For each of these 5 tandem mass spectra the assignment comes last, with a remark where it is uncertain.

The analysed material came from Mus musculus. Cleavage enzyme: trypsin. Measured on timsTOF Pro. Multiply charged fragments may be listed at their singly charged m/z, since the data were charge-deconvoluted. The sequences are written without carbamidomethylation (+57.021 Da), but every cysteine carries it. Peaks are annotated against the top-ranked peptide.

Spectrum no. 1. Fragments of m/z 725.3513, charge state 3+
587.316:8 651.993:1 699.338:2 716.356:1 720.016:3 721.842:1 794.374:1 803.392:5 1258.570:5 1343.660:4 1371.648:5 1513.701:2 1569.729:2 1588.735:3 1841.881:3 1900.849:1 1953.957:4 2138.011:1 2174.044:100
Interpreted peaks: {"y5": 587.316, "y16³⁺": 651.993, "y12²⁺": 699.338, "y6": 716.356, "b13²⁺": 794.374, "y7": 803.392, "b10": 1258.570, "a11": 1343.660, "b11": 1371.648, "b13-H2O": 1569.729, "b16": 1900.849, "y16": 1953.957, "parent": 2174.044}
ID: GYLNK[+86.0368]DTHDQLSEPSEVR - very low, 35%

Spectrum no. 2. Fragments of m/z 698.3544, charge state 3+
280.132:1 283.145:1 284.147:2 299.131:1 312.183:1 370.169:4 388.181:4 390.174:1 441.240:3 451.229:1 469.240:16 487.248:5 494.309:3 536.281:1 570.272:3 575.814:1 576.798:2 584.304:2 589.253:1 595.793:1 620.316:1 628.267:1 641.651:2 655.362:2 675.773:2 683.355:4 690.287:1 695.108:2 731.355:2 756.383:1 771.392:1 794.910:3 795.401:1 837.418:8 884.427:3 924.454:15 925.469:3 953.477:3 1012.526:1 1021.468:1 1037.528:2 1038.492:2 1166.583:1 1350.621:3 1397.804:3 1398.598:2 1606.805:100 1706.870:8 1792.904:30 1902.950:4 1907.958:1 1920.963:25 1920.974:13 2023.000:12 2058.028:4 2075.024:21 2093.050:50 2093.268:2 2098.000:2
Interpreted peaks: {"b4-H2O": 370.169, "b4": 388.181, "b5-H2O": 469.240, "b5": 487.248, "y4": 494.309, "PK[+86.0368]EE internal": 570.272, "b10-NH3²⁺": 576.798, "b6": 584.304, "b11-NH3²⁺": 620.316, "PK[+86.0368]EEI internal": 683.355, "y13-H2O²⁺": 794.910, "y13-NH3²⁺": 795.401, "y7": 837.418, "y8": 924.454, "y9": 1037.528, "y10": 1166.583, "y13": 1606.805, "y15": 1792.904, "y16-H2O": 1902.950, "y16": 1920.963, "parent": 2093.050}
ID: ATQSVPK[+86.0368]EEISDNNPHLK - high, 90%

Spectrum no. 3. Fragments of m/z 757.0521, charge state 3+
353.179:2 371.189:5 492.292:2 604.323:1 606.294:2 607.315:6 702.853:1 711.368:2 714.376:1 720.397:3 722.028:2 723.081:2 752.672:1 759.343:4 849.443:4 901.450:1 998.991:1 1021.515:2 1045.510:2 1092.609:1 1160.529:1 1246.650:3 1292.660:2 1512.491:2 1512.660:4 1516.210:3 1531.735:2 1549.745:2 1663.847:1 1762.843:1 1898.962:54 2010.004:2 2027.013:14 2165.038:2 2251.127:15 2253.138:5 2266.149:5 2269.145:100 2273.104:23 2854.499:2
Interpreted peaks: {"b3-H2O": 353.179, "b3": 371.189, "y4": 492.292, "y5": 607.315, "y11-NH3²⁺": 702.853, "y11²⁺": 711.368, "y6": 720.397, "y7": 849.443, "y15²⁺": 901.450, "b10-H2O": 1045.510, "b11-H2O": 1160.529, "b13-H2O": 1531.735, "b13": 1549.745, "y16": 1898.962, "y17-NH3": 2010.004, "y17": 2027.013}
ID: ELQPGSHVQSDK[+114.0429]EIDAFVR - low, 40%

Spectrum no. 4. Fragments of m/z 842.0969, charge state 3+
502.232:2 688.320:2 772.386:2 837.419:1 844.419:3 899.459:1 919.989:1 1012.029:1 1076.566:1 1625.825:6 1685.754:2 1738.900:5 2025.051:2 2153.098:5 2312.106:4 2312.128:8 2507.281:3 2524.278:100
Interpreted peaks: {"b4": 502.232, "b8": 899.459, "y17²⁺": 1012.029, "y13": 1625.825, "y14": 1738.900, "y19": 2312.128, "parent": 2524.278}
ID: LVCEGQVLPEMEIHLQTDAK[+86.0368]K - very low, 35%

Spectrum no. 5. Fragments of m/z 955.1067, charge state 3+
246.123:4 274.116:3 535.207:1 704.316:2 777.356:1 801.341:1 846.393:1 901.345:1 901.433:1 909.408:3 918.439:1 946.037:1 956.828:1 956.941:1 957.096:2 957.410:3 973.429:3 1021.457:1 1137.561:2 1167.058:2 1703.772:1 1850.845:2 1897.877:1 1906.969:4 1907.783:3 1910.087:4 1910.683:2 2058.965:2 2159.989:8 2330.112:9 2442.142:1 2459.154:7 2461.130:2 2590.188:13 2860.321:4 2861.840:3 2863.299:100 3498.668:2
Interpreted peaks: {"a2": 246.123, "b2": 274.116, "b6": 704.316, "y14²⁺": 909.408, "b8": 918.439, "y15²⁺": 973.429, "y16-NH3²⁺": 1021.457, "y16": 2058.965, "y17": 2159.989, "y19": 2330.112, "y20-NH3": 2442.142, "y20": 2459.154, "y21": 2590.188, "parent": 2863.299}
ID: SWMEGLTLQDYSEHCK[+86.0368]HNESVVK - very low, 30%; else SWMEGLTLQDYSEHCKHNESVVK[+86.0368] - very low, 5%